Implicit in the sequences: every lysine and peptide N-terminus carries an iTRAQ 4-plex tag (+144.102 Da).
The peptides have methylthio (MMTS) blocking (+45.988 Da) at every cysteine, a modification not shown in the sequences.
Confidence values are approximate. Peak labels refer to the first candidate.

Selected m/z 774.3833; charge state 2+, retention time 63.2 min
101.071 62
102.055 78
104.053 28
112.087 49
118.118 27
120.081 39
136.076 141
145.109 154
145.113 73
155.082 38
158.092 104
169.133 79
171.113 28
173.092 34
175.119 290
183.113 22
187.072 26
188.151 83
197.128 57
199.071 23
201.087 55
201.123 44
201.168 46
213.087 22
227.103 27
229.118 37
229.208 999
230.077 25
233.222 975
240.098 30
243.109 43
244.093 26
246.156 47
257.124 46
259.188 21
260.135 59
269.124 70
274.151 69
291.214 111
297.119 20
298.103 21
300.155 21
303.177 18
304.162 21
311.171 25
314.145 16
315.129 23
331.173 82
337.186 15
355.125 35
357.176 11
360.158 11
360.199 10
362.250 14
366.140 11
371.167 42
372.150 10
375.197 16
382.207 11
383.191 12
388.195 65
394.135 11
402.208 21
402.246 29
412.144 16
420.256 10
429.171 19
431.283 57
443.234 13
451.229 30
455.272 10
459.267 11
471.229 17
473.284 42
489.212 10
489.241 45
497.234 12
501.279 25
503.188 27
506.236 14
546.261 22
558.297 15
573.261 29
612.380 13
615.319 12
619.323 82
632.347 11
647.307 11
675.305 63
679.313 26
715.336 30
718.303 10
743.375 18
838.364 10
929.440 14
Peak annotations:
- 175.119: y_1 +R
- 304.162: y_2 +E
- 375.197: y_3 +A
- 506.236: y_4 +M
- 619.323: y_5 +L
- 331.173: b_2 +AD
- 388.195: b_3 +G
- 501.279: b_4 +L
- 558.297: b_5 +G
- 615.319: b_6 +G
- 743.375: b_7 +Q
- 929.440: b_9 +AD
- 158.092: y_1-NH3
- 489.212: y_4-NH3
- 188.151: a_1
- 303.177: a_2
- 360.199: a_3
- 473.284: a_4
- 101.071: imm(Q)
- 102.055: imm(E)
- 104.053: imm(M)
- 112.087: imm(R-NH3)
- 145.109: tag ion
Best match: ADGLGGQADLMAER
Est. probability: 99%
PTMs: only the fixed ones; Precursor mass error: -0.7 ppm; Species: Mus musculus; Order taken from the database: A1-D2, A8-D9

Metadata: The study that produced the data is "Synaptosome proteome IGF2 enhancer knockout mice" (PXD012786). Organism: Mus musculus. Recorded for this sample: strain: 129S1 background; material: striatal synaptosomes; itraq channels: wild type and Igf2 enhancer knockout striatum pools. The digestion used trypsin. The instrument was Q Exactive.